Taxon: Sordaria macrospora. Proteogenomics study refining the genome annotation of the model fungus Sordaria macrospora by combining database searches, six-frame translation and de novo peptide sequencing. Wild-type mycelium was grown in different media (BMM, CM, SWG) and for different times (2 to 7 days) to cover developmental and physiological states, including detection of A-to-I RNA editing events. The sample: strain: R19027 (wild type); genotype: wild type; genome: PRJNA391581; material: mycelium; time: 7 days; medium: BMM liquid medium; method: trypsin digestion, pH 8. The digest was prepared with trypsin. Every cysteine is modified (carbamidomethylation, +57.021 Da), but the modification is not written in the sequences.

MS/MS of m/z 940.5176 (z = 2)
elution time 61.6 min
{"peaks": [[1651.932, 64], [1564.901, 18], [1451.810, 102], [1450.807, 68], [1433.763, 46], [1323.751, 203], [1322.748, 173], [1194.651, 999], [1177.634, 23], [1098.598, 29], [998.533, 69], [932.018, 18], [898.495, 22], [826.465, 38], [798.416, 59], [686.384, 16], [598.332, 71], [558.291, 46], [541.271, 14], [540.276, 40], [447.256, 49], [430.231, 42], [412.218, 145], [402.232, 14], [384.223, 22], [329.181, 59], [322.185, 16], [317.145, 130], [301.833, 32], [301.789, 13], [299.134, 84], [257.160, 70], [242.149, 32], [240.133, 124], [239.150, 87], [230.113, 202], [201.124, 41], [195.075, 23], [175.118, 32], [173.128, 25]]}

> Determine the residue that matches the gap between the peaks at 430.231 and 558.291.
It works out to 128.060, which fits glutamine (Q) (residue mass 128.059).

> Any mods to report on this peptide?
Nope.

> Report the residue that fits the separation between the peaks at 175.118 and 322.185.
A difference of 147.067 is observed; it matches phenylalanine (F), residue mass 147.068.

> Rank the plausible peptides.
TQSLQKPVTVAEYLFR
Certainty: very strong

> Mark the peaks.
1194.651: y10
1323.751: y11 13C
230.113: b2
1322.748: y11
412.218: b4-H2O
317.145: b3
1451.810: y12 13C
299.134: b3-H2O
598.332: y4
257.160: QK internal
998.533: y8
1450.807: y12
329.181: QSL internal
798.416: y6
558.291: b5
430.231: b4
201.124: SL internal
540.276: b5-H2O
175.118: y1
242.149: LQ internal
173.128: SL-CO internal
1177.634: y10-NH3
686.384: b6
322.185: y2
402.232: a4

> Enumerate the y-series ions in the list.
y1, y2, y4, y6, y8, y10, y11 and y12.

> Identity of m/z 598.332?
The annotation at m/z 598.332 is y4, which stands for the last 4 residues (YLFR), charge 1+.

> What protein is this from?
Pyruvate decarboxylase (SMACR_03488, A0A8S8ZJ11), residues 6 to 21.

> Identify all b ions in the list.
b2, b3, b4, b5 and b6.